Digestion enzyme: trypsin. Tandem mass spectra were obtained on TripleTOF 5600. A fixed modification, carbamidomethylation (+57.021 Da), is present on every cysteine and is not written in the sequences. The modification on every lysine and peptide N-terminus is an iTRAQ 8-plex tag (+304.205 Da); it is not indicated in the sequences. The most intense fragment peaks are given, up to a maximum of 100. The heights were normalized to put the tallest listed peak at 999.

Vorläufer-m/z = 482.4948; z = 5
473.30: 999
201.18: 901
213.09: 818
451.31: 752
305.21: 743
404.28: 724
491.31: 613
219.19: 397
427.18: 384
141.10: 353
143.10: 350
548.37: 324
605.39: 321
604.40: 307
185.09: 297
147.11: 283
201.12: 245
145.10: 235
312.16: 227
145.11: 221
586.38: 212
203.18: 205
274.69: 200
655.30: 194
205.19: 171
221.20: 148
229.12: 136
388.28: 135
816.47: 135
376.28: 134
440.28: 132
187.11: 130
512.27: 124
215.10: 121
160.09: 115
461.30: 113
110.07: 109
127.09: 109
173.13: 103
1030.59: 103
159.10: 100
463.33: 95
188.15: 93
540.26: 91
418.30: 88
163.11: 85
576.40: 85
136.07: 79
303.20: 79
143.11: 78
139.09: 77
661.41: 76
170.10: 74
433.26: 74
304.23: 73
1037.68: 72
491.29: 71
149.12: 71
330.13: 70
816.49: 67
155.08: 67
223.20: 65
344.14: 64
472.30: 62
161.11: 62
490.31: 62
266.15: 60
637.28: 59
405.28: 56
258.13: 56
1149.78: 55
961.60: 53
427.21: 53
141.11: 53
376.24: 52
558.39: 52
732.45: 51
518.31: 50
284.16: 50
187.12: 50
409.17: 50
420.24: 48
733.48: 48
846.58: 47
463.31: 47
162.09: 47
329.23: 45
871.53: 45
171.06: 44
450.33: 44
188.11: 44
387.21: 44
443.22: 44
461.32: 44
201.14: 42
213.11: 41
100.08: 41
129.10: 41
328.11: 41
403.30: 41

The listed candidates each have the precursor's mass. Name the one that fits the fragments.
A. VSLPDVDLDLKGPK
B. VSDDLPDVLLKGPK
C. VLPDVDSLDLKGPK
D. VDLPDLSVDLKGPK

Which one? A, VSLPDVDLDLKGPK. The counts of b and y ions that match are 11 for A, 8 for B, 8 for C and 7 for D.

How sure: firm, 99%
What each peak is:
274.69  y2^2
303.20  y3^2
305.21  whole tag
344.14  int DLD
376.28  a1
404.28  b1
427.18  int PDVD
451.31  y1
473.30  b2-H2O
491.31  b2
540.26  int PDVDL
548.37  y2
576.40  a3
586.38  b3-H2O
604.40  b3
605.39  y3
661.41  int DLK
816.47  b5
1030.59  b7
1037.68  y4